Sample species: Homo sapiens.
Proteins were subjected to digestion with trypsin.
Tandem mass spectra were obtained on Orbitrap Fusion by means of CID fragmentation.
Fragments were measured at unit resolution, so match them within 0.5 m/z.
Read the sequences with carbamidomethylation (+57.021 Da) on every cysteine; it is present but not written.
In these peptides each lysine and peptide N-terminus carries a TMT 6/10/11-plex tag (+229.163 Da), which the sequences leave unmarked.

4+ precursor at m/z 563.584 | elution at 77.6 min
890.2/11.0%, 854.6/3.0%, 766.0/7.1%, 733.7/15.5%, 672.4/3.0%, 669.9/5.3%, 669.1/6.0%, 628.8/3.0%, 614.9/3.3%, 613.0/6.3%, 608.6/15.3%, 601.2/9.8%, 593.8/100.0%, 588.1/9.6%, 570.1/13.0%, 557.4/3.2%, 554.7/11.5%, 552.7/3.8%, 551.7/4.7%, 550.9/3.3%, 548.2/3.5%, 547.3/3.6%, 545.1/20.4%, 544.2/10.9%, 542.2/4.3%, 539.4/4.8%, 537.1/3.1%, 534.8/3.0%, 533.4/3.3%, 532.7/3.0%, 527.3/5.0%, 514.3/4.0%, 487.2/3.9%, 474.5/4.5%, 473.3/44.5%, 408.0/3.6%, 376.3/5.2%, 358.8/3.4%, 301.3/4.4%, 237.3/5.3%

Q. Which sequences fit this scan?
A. LHHVVVYFIQNQAPK, 0.99

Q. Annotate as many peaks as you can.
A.
- 593.8: b13(3+)
- 473.3: y2
- 733.7: b10(2+)
- 570.1: b12(3+)
- 890.2: b13(2+)
- 544.2: y3
- 588.1: y8(2+)
- 613.0: b8(2+)
- 376.3: y1
- 539.4: b7(2+)
- 474.5: y2 13C
- 514.3: y7(2+)
- 358.8: b4(2+)
- 672.4: y4
- 854.6: b12(2+)